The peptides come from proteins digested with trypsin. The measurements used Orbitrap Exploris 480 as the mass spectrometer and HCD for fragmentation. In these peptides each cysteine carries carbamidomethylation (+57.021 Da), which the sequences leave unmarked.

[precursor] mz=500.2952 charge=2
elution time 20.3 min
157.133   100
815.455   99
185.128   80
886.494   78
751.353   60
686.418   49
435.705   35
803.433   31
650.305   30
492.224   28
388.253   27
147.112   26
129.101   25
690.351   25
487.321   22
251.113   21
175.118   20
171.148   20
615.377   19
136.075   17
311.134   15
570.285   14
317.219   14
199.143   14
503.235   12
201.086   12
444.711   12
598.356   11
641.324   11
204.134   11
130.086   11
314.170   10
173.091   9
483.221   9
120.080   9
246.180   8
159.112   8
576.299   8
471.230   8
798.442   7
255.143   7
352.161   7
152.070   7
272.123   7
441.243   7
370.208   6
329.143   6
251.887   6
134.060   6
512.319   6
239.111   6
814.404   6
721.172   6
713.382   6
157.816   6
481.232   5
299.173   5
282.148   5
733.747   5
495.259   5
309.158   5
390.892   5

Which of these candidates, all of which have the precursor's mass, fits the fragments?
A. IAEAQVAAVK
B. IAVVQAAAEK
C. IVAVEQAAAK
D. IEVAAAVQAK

Option A.

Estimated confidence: 0.99
Matched peaks: [(147.112, "y1"), (246.180, "y2"), (317.219, "y3"), (388.253, "y4"), (487.321, "y5"), (615.377, "y6"), (686.418, "y7"), (815.455, "y8"), (886.494, "y9"), (185.128, "b2"), (314.170, "b3"), (129.101, "y1-H2O"), (130.086, "y1-NH3"), (598.356, "y6-NH3"), (798.442, "y8-NH3"), (495.259, "b5-H2O"), (157.133, "a2"), (173.091, "int. AE-CO"), (201.086, "int. AE"), (272.123, "int. AEA"), (311.134, "int. EAQ-H2O"), (329.143, "int. EAQ"), (370.208, "int. AQVA")]